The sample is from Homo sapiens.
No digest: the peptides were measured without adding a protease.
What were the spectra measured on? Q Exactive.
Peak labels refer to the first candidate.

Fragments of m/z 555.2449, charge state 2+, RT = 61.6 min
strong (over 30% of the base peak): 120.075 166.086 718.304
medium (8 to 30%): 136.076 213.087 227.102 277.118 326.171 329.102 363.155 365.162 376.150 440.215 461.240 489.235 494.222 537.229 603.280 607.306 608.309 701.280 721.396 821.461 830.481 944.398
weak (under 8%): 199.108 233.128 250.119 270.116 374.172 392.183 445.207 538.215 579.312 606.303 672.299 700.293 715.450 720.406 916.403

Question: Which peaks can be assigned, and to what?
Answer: 166.09 -> y1, 392.18 -> y3, 376.15 -> b3, 489.24 -> b4, 603.28 -> b5, 718.30 -> b6, 944.40 -> b8, 277.12 -> y2-H2O, 374.17 -> y3-H2O, 700.29 -> b6-H2O, 701.28 -> b6-NH3, 233.13 -> a2, 461.24 -> a4, 916.40 -> a8, 199.11 -> internal-PE-CO, 213.09 -> internal-PD, 227.10 -> internal-PE, 326.17 -> internal-PDI, 440.22 -> internal-PDIN, 136.08 -> imm. Y

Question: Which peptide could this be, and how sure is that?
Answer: YPDINDPEF
Confidence: very likely
Also possible: -

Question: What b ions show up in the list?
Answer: b3, b4, b5, b6 and b8.

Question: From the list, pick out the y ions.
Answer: y1 and y3.

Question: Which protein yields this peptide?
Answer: Cyclic nucleotide-gated channel alpha-1 (CNGA1, P29973), residues 330 to 338.